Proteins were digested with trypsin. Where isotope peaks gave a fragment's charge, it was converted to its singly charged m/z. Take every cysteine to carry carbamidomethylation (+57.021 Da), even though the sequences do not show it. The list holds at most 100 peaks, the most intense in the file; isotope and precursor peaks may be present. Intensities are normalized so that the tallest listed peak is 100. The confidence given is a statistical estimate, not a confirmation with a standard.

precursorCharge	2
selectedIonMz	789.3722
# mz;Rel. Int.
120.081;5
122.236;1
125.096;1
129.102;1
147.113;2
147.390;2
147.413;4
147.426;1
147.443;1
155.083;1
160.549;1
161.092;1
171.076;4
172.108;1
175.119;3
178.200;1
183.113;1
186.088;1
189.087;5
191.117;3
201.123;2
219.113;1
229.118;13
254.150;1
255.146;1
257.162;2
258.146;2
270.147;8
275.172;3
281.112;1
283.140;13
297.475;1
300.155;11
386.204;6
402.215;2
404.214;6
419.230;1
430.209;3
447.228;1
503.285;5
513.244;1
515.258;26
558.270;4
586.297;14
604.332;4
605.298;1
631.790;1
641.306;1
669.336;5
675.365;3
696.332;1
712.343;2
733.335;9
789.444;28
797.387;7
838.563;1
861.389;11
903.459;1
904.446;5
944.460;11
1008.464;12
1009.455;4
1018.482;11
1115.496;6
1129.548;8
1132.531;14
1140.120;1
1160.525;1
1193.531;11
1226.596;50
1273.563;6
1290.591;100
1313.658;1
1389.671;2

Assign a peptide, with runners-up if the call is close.
- STVPGQFQM[+15.9949]APGGER [99%]

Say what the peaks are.
1290.591: y12, 1226.596: y12-64, 515.258: y5, 586.297: y6, 283.140: PGQ internal, 1008.464: y9, 944.460: y9-64, 861.389: y8, 1193.531: y11, 733.335: y7, 270.147: b3-18, 797.387: y8-64, 1273.563: y12-17, 669.336: y7-64, 189.087: b2, 120.081: immonium F, 558.270: PGQFQ internal, 171.076: b2-18, 430.209: PGQF internal, 175.119: y1, 1389.671: y13, 201.123: TV internal, 1160.525: b11, 183.113: TV-18 internal, 254.150: VPG internal, 155.083: PG internal, 186.088: GQ internal, 161.092: a2

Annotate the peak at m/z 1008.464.
m/z 1008.464 corresponds to y9, i.e. the last 9 residues (FQMAPGGER), charge 1+.

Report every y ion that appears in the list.
y1, y5, y6, y7, y8, y9, y11, y12 and y13.

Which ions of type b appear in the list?
b2 and b11.